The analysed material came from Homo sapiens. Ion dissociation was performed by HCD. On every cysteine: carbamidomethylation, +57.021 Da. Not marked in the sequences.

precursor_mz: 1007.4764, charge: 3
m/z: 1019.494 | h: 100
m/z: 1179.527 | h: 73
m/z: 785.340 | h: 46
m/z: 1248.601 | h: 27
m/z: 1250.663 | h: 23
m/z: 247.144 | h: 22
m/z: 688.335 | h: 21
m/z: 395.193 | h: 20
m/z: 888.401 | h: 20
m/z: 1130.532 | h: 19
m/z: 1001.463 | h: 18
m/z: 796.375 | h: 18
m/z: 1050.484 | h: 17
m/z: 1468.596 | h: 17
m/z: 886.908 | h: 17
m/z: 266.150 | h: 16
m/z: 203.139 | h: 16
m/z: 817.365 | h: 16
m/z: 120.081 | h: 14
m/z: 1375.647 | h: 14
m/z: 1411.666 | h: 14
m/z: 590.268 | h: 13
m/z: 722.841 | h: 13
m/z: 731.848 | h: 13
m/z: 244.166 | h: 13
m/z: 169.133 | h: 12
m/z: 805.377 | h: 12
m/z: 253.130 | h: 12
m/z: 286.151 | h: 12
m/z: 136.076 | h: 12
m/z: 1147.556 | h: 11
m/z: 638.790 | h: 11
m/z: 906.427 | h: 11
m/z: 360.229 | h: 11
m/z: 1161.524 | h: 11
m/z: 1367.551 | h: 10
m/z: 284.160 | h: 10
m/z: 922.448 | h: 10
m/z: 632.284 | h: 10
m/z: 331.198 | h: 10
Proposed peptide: ERPGSEEPPAEPVSFYTQPFSHYGQAL, probability 0.99
PTMs: none; Formula: C137H194N34O44; Precursor error: +2.8 ppm; Share of listed intensity explained: 78%; Source protein: Aminopeptidase B (RNPEP, Q9H4A4); Residues: 96-122; Organism: Homo sapiens; Residues whose order the peaks leave open: E1-R2, P3-E7, P8-A10, F20-S21, H22-G24, A26-L27
Annotated peaks:
m/z: 1019.494 | h: 100 | assignment: y9+
m/z: 1179.527 | h: 73 | assignment: b11+
m/z: 785.340 | h: 46 | assignment: b7+
m/z: 1248.601 | h: 27 | assignment: y11+
m/z: 1250.663 | h: 23 | assignment: unassigned
m/z: 247.144 | h: 22 | assignment: unassigned
m/z: 688.335 | h: 21 | assignment: y6+
m/z: 395.193 | h: 20 | assignment: int EPPA
m/z: 888.401 | h: 20 | assignment: unassigned
m/z: 1130.532 | h: 19 | assignment: y10-NH3+
m/z: 1001.463 | h: 18 | assignment: b18++
m/z: 796.375 | h: 18 | assignment: b15-H2O++
m/z: 1050.484 | h: 17 | assignment: b10+
m/z: 1468.596 | h: 17 | assignment: unassigned
m/z: 886.908 | h: 17 | assignment: b16++
m/z: 266.150 | h: 16 | assignment: int PPA
m/z: 203.139 | h: 16 | assignment: y2+
m/z: 817.365 | h: 16 | assignment: unassigned
m/z: 120.081 | h: 14 | assignment: immonium F
m/z: 1375.647 | h: 14 | assignment: b13+
m/z: 1411.666 | h: 14 | assignment: y12+
m/z: 590.268 | h: 13 | assignment: b11++
m/z: 722.841 | h: 13 | assignment: b14-H2O++
m/z: 731.848 | h: 13 | assignment: b14++
m/z: 244.166 | h: 13 | assignment: unassigned
m/z: 169.133 | h: 12 | assignment: unassigned
m/z: 805.377 | h: 12 | assignment: b15++
m/z: 253.130 | h: 12 | assignment: unassigned
m/z: 286.151 | h: 12 | assignment: b2+
m/z: 136.076 | h: 12 | assignment: immonium Y
m/z: 1147.556 | h: 11 | assignment: y10+
m/z: 638.790 | h: 11 | assignment: b12++
m/z: 906.427 | h: 11 | assignment: unassigned
m/z: 360.229 | h: 11 | assignment: unassigned
m/z: 1161.524 | h: 11 | assignment: b11-H2O+
m/z: 1367.551 | h: 10 | assignment: unassigned
m/z: 284.160 | h: 10 | assignment: int PVS
m/z: 922.448 | h: 10 | assignment: y8+
m/z: 632.284 | h: 10 | assignment: int PFSHY
m/z: 331.198 | h: 10 | assignment: y3+